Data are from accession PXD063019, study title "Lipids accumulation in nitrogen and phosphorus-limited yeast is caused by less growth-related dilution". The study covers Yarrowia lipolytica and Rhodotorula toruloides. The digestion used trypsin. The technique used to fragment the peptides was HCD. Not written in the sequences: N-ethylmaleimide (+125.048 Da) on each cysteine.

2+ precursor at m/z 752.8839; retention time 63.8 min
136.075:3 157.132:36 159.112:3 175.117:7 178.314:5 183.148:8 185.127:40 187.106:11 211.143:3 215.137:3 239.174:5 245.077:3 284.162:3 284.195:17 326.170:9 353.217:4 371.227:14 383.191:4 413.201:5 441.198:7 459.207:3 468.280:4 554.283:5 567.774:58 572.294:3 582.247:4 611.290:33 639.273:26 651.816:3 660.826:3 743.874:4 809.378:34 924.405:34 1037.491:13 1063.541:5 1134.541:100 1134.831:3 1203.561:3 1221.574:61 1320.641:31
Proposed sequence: AIVSPIDGIGYEDR
P(correct): 0.99
Modified residues: none
Precursor error: -2.4 ppm
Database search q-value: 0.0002
Cleavage: one end was not made by the enzyme
Fragment annotation:
imm. Y 136.075
a2+ 157.132
int. VS-CO 159.112
y1+ 175.117
int. PI-CO 183.148
b2+ 185.127
int. VS 187.106
int. PI 211.143
int. ED 245.077
int. VSP 284.162
b3+ 284.195
int. PID 326.170
b4-H2O+ 353.217
b4+ 371.227
int. PIDG 383.191
int. SPID 413.201
b5+ 468.280
y10++ 567.774
y4+ 582.247
y11++ 611.290
y5+ 639.273
y12-H2O++ 651.816
y12++ 660.826
p-H2O++ 743.874
y7+ 809.378
y8+ 924.405
y9+ 1037.491
y10+ 1134.541
y11-H2O+ 1203.561
y11+ 1221.574
y12+ 1320.641